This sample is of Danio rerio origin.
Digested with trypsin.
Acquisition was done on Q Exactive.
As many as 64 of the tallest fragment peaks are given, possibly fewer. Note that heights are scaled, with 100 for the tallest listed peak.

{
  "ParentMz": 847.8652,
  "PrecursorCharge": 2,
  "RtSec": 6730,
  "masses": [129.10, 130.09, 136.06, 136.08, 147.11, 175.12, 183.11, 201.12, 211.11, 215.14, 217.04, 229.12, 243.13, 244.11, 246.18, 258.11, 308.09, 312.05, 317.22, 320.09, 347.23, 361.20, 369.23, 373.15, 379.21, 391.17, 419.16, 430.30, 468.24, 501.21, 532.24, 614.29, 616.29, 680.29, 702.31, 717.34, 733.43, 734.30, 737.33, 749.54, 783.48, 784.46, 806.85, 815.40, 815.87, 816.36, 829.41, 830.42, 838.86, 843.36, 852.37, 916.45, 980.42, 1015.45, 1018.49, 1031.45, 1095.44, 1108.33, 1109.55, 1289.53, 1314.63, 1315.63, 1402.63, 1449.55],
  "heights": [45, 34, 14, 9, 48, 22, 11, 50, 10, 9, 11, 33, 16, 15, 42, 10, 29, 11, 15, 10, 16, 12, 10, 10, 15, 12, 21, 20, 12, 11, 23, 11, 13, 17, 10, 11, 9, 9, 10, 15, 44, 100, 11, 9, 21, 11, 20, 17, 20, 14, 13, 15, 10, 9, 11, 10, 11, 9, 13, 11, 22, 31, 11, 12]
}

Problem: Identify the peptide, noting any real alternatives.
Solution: EVLEEDHYGM[Oxidation]DDVK 0.99

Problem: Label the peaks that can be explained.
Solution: 201.12 a_2 | 147.11 y_1 | 129.10 y_1-H2O | 246.18 y_2 | 130.09 y_1-NH3 | 229.12 b_2 | 838.86 precursor-H2O^2 | 680.29 y_6 | 843.36 y_7 | 852.37 b_7 | 616.29 y_6-CH4SO | 361.20 y_3 | 1449.55 b_12 | 1095.44 y_9 | 1289.53 y_11-CH4SO | 1031.45 y_9-CH4SO | 320.09 internal GM[Oxidation]D | 980.42 y_8 | 211.11 b_2-H2O | 136.08 immonium Y | 1015.45 b_8

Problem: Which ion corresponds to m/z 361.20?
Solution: m/z 361.20 is assigned as y_3, that is, the last 3 residues (DVK), charge 1+.

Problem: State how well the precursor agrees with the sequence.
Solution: A theoretical m/z of 847.8643 puts the error at +1.0 ppm.

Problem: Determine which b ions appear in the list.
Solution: b2, b7, b8 and b12.

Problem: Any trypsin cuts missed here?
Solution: No site was missed.